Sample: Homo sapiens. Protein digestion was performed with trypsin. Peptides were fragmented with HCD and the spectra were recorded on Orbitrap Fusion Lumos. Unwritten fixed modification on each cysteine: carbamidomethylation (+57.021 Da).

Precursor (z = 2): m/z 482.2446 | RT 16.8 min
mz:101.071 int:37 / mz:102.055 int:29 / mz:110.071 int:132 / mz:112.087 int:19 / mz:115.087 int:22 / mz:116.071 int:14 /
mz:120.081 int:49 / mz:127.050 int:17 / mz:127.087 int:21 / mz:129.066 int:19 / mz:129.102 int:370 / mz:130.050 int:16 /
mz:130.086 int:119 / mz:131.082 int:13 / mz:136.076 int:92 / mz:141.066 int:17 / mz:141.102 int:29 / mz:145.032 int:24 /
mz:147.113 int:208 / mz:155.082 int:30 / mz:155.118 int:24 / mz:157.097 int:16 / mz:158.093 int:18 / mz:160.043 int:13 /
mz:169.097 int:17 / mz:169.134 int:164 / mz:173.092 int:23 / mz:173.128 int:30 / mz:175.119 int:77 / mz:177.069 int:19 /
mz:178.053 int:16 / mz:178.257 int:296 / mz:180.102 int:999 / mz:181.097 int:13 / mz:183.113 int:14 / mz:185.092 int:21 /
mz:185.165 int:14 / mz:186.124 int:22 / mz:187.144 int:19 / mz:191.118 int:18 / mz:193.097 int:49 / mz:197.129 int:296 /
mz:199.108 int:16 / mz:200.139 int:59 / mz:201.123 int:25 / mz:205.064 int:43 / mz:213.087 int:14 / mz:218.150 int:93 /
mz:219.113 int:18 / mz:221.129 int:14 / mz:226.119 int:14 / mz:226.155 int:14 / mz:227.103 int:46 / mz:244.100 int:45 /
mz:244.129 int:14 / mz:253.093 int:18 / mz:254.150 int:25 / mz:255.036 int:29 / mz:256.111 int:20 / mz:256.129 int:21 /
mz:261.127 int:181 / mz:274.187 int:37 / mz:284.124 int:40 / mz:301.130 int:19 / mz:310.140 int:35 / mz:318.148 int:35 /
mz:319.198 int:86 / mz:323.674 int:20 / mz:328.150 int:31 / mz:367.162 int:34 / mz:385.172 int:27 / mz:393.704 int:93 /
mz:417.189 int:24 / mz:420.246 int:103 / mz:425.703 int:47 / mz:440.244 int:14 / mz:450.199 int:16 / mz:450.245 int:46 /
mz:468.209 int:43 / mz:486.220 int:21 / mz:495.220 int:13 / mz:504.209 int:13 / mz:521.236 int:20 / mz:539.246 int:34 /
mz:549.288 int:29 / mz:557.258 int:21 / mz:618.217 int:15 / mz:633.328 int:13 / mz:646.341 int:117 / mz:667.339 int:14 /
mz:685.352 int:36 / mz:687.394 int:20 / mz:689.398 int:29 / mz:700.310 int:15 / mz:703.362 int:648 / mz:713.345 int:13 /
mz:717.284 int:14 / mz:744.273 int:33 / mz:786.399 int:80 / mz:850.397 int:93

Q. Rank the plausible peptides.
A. {"LM(ox)GPETTAK": "near certain, 99%"}

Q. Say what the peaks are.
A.
- 102.055: imm. E
- 129.102: y_1-H2O
- 130.086: y_1-NH3
- 147.113: y_1
- 197.129: b_2-CH4SO
- 200.139: y_2-H2O
- 201.123: y_2-NH3
- 218.150: y_2
- 254.150: b_3-CH4SO
- 261.127: b_2
- 284.124: int(GPE)
- 310.140: int(PET-H2O)
- 318.148: b_3
- 319.198: y_3
- 323.674: y_6 2+
- 328.150: int(PET)
- 385.172: int(GPET)
- 393.704: y_8-CH4SO 2+
- 417.189: y_8-NH3 2+
- 420.246: y_4
- 425.703: y_8 2+
- 450.245: prec-CH4SO 2+
- 549.288: y_5
- 646.341: y_6
- 685.352: y_7-H2O
- 703.362: y_7
- 786.399: y_8-CH4SO
- 850.397: y_8